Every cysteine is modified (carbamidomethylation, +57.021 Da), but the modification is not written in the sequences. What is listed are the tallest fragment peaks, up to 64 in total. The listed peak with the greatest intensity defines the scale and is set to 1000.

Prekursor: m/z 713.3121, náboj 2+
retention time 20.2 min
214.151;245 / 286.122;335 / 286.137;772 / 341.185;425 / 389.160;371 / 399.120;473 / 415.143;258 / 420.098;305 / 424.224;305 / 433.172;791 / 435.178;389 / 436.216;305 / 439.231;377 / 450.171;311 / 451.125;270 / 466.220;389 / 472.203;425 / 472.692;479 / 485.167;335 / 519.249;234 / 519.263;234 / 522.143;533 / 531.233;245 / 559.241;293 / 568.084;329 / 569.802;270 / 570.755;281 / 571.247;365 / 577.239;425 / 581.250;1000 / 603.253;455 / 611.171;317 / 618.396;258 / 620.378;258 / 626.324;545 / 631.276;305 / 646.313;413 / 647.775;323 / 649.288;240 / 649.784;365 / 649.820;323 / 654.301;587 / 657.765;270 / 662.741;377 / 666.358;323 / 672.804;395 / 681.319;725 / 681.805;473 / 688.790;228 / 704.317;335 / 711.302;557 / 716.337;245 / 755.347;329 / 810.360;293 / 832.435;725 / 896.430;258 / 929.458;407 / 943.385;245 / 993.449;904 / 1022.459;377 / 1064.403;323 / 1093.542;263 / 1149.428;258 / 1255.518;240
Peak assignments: 286.137 [b3], 433.172 [b4], 570.755 [y10(2+)], 581.250 [y5], 647.775 [y12-18(2+)], 704.317 [p-18(2+)], 716.337 [b7], 993.449 [y9], 1255.518 [y11]
Interpretation: LGDM[Oxidation]PSVESM[Oxidation]AEK - probable
PTMs: oxidation on M4 and oxidation on M10
Molecular formula: C57H96N14O24S2
Theoretical neutral mass: 1424.6163 Da
Backbone bonds with an ion: 5 of 12
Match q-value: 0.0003
Protein: Uroporphyrinogen decarboxylase (hemE, B8GW41)
Protein positions: 104-116
Observed mass: 1424.610 Da

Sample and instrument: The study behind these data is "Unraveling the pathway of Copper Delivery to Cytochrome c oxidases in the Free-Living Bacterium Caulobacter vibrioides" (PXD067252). Taxon: Caulobacter vibrioides NA1000. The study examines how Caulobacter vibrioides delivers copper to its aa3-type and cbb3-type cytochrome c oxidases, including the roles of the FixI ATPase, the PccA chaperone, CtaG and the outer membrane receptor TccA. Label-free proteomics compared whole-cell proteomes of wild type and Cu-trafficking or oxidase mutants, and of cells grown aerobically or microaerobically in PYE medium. Recorded for this sample: strain: NA1000; material: whole cells. The proteins had been digested by trypsin. These spectra were measured on timsTOF Pro.